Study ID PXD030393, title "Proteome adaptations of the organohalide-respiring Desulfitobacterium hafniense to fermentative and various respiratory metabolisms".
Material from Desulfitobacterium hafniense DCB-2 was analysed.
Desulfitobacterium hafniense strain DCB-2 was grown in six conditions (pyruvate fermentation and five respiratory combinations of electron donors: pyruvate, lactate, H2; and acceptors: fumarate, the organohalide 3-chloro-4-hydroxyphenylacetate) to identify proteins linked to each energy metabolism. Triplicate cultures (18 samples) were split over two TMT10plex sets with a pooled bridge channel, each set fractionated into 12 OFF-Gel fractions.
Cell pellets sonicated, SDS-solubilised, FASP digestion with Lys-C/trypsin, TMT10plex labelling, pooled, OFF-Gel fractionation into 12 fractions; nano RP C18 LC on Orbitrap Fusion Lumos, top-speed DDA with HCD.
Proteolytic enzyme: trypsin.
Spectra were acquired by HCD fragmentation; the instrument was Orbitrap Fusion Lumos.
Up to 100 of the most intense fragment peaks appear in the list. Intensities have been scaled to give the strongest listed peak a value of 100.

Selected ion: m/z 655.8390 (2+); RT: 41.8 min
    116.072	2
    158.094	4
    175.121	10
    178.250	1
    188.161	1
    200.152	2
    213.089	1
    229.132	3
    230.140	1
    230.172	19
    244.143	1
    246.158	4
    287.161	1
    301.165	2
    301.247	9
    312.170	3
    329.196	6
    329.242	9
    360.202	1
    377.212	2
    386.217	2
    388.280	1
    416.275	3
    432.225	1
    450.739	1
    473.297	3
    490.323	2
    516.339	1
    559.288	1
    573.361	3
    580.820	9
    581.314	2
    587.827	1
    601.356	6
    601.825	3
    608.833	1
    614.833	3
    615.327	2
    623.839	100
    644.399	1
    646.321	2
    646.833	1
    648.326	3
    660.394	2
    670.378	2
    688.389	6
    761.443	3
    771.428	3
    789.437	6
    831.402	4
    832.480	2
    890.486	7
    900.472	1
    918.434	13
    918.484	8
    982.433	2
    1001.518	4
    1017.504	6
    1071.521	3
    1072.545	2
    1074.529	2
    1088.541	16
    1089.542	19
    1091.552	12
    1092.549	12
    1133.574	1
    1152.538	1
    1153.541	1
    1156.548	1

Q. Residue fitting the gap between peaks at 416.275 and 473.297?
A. Peak-to-peak difference 57.022; matches glycine (G), residue mass 57.021.

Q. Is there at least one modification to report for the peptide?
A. Yes, namely a TMT 6/10/11-plex tag on the N-terminus and oxidation on M8.

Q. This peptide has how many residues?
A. Peptide length = 10 residues.

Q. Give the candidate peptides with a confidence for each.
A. [+229.1629]-VSGQSTEM[+15.9949]AR (confident, 99%)

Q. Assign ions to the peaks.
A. 623.839 = p-CH4SO++, 230.172 = intact tag, 918.434 = y_9-CH4SO, 175.121 = y_1, 301.247 = a_1, 329.242 = b_1, 918.484 = b_7, 890.486 = a_7, 601.356 = b_4, 329.196 = y_3-CH4SO, 789.437 = b_6, 688.389 = b_5, 246.158 = y_2, 1001.518 = b_8-CH4SO, 831.402 = y_8-CH4SO, 158.094 = y_1-NH3, 416.275 = b_2, 771.428 = b_6-H2O, 473.297 = b_3, 573.361 = a_4, 229.132 = y_2-NH3, 761.443 = a_6, 660.394 = a_5, 670.378 = b_5-H2O, 982.433 = y_9, 646.321 = y_6-CH4SO, 559.288 = y_5-CH4SO, 646.833 = p-H2O++, 900.472 = b_7-H2O, 388.280 = a_2

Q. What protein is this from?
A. Uncharacterized protein (Dhaf_1557, B8FP82), residues 105 to 114.

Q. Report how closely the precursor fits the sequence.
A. Calculation gives m/z 655.8322, hence an error of +10.3 ppm.

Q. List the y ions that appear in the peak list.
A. y1, y2 and y9.

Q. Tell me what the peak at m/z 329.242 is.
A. What appears at m/z 329.242 is b_1, namely the first residue (V), charge 1+.